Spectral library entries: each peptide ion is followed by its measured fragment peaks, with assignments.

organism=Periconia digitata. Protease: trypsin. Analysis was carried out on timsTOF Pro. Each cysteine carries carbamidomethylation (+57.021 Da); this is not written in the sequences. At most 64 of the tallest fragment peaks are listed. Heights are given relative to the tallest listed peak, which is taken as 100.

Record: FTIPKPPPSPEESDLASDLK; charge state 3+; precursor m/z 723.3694
226.1510		1
249.1210		1 [b2]
260.1930		1 [y2]
344.1950		7 [b3-H2O]
362.2010		2 [b3]
533.3120		2
587.3440		1 [b5]
603.9710		1
604.3380		3 [int PKPPPS]
646.3730		2 [y6]
684.4040		2 [b6]
694.3220		1 [y13++]
717.3740		2 [parent-H2O+++]
742.8560		3 [y14++]
761.4000		4 [y7]
781.4550		2 [b7]
830.4280		2 [y8-H2O]
848.4330		7 [y8]
855.4370		1 [y16++]
905.4600		2
931.4760		1
947.5320		2 [b9-H2O]
959.4910		4
961.4910		2
965.5400		21 [b9]
977.4780		6 [y9]
1011.0190		1 [y19++]
1033.6180		1
1106.5090		4 [y10]
1191.6331		3 [b11]
1203.5670		48 [y11]
1407.7180		1 [b13]
1423.7380		2
1522.7520		3 [b14]
1548.7230		1
1581.7540		27 [y15]
1637.8521		1
1710.8430		2
1788.8950		5 [y17-H2O]
1806.9030		100 [y17]
1902.9810		4 [y18-NH3]
1919.9800		35 [y18]
1922.9771		3
2022.0370		6
2150.1060		25
2152.1060		7
2168.0901		42 [parent]
2171.1060		3
P(correct): 99%

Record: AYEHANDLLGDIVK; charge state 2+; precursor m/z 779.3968
501.2050		1 [b4]
531.3110		1 [y5]
572.2420		1 [b5]
757.4760		1 [y7]
801.3140		1 [b7]
914.3950		1 [b8]
986.5440		2 [y9]
1057.5830		3 [y10]
1194.6340		5 [y11]
1199.5270		2 [b11]
1305.6689		1 [y12-H2O]
1312.6130		1 [b12]
1323.6899		4 [y12]
1539.7570		2
1557.7820		100 [parent]
P(correct): 99%

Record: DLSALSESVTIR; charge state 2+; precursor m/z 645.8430
201.1180		2
280.1280		1
298.1350		7 [b3-H2O]
316.1490		4 [b3]
317.1450		1
359.1890		1 [a4]
369.1750		11 [b4-H2O]
387.1880		6 [b4]
389.2480		6 [y3]
413.2370		1
437.2320		1
442.2280		1
452.7550		1 [y8++]
453.2560		3
455.2470		2
472.2730		3 [a5]
482.2570		1 [b5-H2O]
488.3170		2 [y4]
500.2690		5 [b5]
541.3100		1
569.2900		3 [b6-H2O]
575.3450		19 [y5]
587.2970		2 [b6]
601.2440		1
686.3820		1 [y6-H2O]
699.3390		1
704.3890		29 [y6]
773.4120		8 [y7-H2O]
785.3970		1
791.4230		100 [y7]
885.4400		2
886.4940		2 [y8-H2O]
904.5070		53 [y8]
919.5700		3
965.5120		2
975.5430		29 [y9]
985.4790		2 [b10-H2O]
1044.5590		2 [y10-H2O]
1062.5770		34 [y10]
1135.4700		2
1171.5320		1
1254.6740		1
1272.6720		10
1292.7980		2
1583.2760		1
P(correct): 99%